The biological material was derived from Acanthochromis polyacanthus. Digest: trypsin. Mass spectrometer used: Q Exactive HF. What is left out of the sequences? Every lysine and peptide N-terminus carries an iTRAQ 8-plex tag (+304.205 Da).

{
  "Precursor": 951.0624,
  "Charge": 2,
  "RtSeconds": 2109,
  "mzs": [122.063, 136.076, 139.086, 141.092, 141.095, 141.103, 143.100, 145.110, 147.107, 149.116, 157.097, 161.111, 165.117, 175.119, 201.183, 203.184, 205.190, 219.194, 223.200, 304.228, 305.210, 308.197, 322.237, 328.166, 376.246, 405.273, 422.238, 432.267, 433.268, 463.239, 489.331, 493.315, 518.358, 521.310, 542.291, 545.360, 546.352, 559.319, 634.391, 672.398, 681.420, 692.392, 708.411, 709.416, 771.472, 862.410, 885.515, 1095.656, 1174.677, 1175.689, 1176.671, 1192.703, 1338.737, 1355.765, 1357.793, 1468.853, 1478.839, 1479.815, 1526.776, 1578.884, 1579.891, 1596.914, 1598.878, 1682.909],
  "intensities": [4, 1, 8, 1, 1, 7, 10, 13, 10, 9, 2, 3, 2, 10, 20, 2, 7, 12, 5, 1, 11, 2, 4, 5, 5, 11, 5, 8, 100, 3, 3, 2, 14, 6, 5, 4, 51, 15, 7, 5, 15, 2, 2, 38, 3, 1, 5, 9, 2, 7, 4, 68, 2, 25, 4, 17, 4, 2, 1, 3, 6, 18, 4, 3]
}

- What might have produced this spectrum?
  QIYPPINVLPSLSR
Confidence: 0.99

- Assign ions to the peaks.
  136.076 (Imm-Y) | 175.119 (y1) | 305.210 (cleaved tag) | 308.197 (internal-PPI) | 405.273 (a1) | 422.238 (internal-PPIN) | 433.268 (b1) | 518.358 (a2) | 521.310 (internal-PPINV) | 542.291 (y5-NH3) | 546.352 (b2) | 559.319 (y5) | 634.391 (internal-PPINVL) | 672.398 (y6) | 681.420 (a3) | 692.392 (b3-NH3) | 709.416 (b3) | 771.472 (y7) | 885.515 (y8) | 1095.656 (y10) | 1175.689 (y11-NH3) | 1192.703 (y11) | 1338.737 (y12-NH3) | 1355.765 (y12) | 1468.853 (y13)